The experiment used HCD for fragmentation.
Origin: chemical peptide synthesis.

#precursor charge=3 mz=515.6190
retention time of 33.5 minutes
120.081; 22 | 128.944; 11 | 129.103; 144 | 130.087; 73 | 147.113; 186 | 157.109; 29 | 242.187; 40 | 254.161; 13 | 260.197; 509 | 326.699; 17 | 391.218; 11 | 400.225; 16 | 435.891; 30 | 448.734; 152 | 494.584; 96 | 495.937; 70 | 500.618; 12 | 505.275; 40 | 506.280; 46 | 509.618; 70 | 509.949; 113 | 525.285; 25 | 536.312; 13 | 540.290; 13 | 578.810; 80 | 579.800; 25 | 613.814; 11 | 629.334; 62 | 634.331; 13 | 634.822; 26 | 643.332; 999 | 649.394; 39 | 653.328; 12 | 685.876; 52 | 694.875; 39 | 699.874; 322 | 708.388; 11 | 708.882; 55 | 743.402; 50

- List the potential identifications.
  1) RPLEREDLFELK: 0.99

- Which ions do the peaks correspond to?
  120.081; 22 [imm(F)] | 128.944; 11 [unassigned] | 129.103; 144 [y1-H2O] | 130.087; 73 [y1-NH3] | 147.113; 186 [y1] | 157.109; 29 [unassigned] | 242.187; 40 [y2-H2O] | 254.161; 13 [b2] | 260.197; 509 [y2] | 326.699; 17 [b5²⁺] | 391.218; 11 [b6²⁺] | 400.225; 16 [unassigned] | 435.891; 30 [unassigned] | 448.734; 152 [b7²⁺] | 494.584; 96 [unassigned] | 495.937; 70 [unassigned] | 500.618; 12 [unassigned] | 505.275; 40 [b8²⁺] | 506.280; 46 [unassigned] | 509.618; 70 [parent-H2O³⁺] | 509.949; 113 [parent-NH3³⁺] | 525.285; 25 [y8²⁺] | 536.312; 13 [y4] | 540.290; 13 [unassigned] | 578.810; 80 [b9²⁺] | 579.800; 25 [unassigned] | 613.814; 11 [unassigned] | 629.334; 62 [unassigned] | 634.331; 13 [b10-H2O²⁺] | 634.822; 26 [b10-NH3²⁺] | 643.332; 999 [b10²⁺] | 649.394; 39 [y5] | 653.328; 12 [unassigned] | 685.876; 52 [y11-H2O²⁺] | 694.875; 39 [y11²⁺] | 699.874; 322 [b11²⁺] | 708.388; 11 [unassigned] | 708.882; 55 [unassigned] | 743.402; 50 [unassigned]

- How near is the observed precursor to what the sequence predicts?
  With a calculated m/z of 515.6192, the error comes to -0.4 ppm.

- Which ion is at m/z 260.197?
  That's y2 at m/z 260.197, in other words the last 2 residues (LK), charge 1+.